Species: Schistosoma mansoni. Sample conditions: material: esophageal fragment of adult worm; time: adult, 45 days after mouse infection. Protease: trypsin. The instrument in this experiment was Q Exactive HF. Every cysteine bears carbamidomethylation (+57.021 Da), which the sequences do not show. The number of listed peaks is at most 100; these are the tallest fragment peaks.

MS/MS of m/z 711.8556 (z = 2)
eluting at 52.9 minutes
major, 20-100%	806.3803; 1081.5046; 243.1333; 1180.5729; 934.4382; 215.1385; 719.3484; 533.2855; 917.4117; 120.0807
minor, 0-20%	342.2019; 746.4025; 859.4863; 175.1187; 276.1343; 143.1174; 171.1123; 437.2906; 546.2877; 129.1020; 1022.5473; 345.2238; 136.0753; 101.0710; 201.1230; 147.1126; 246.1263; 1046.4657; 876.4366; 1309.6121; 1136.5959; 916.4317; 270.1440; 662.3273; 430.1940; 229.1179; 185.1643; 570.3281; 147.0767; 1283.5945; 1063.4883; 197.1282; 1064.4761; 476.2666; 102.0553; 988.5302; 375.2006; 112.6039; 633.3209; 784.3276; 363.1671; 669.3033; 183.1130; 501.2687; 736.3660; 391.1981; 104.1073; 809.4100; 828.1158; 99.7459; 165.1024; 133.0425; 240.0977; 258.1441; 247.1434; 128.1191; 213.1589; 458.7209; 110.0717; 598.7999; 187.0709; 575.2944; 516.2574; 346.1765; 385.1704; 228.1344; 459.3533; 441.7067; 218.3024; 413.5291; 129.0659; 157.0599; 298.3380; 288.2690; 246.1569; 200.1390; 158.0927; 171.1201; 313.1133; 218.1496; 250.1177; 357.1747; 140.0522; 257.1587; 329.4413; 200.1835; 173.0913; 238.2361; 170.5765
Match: IEVFQSGEGMGIR [0.99]
Modifications: none
Chemical formula: C61H99N17O20S
Monoisotopic mass: 1421.6973 Da
Explained intensity: 76%
Cleavages seen: 11 of 12
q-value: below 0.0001
Observed mass: 1421.697 Da
Peak labels: [(101.0710, "immonium Q"), (102.0553, "immonium E"), (120.0807, "immonium F"), (143.1174, "GI-CO internal"), (158.0927, "y1-NH3"), (171.1123, "GI internal"), (175.1187, "y1"), (187.0709, "GE internal"), (201.1230, "EV-CO internal"), (215.1385, "a2"), (229.1179, "EV internal"), (243.1333, "b2"), (247.1434, "VF internal"), (276.1343, "FQ internal"), (342.2019, "b3"), (345.2238, "y3"), (363.1671, "FQS internal"), (375.2006, "VFQ internal"), (458.7209, "y9-H2O^2"), (476.2666, "y4"), (516.2574, "y5-NH3"), (533.2855, "y5"), (662.3273, "y6"), (719.3484, "y7"), (806.3803, "y8"), (916.4317, "y9-H2O"), (917.4117, "y9-NH3"), (934.4382, "y9"), (1063.4883, "y10-H2O"), (1064.4761, "y10-NH3"), (1081.5046, "y10"), (1180.5729, "y11"), (1309.6121, "y12")]